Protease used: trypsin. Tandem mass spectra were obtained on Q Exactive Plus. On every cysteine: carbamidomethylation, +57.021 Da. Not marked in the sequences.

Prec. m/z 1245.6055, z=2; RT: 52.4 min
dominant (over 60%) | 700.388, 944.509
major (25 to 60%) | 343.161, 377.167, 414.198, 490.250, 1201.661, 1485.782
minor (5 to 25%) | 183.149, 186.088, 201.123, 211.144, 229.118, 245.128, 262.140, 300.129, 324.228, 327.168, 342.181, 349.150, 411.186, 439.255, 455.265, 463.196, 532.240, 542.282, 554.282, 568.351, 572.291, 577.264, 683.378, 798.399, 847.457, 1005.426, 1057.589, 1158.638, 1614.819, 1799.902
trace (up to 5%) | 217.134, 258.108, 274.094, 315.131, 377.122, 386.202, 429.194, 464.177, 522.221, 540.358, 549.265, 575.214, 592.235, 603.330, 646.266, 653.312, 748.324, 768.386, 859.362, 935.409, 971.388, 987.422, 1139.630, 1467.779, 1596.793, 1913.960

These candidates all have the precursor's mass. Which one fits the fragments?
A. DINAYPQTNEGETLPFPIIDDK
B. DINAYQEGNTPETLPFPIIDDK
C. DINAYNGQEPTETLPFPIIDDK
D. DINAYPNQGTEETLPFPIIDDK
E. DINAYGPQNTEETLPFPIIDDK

Candidate C. Matched b and y ion counts: 14 for A, 16 for B, 19 for C, 14 for D and 14 for E.

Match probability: 99%
Assignments:
183.149  internal LP-CO
186.088  internal NA
201.123  a2
211.144  internal LP
217.134  internal PF-CO
229.118  b2
245.128  internal PF
258.108  internal QE
262.140  y2
300.129  internal NGQ
315.131  internal GQE
324.228  internal PII
342.181  internal PFP
343.161  b3
349.150  internal NAY
377.167  y3
386.202  a4
414.198  b4
439.255  internal PIID
455.265  internal LPFP
463.196  internal NAYN
490.250  y4
542.282  internal PTETL
549.265  a5
554.282  internal PIIDD
568.351  internal PFPII
577.264  b5
603.330  y5
683.378  internal PFPIID
700.388  y6
748.324  b7
847.457  y7
859.362  b8-NH3
944.509  y8
987.422  b9-H2O
1005.426  b9
1057.589  y9
1158.638  y10
1467.779  y13-H2O
1485.782  y13
1614.819  y14
1799.902  y16
1913.960  y17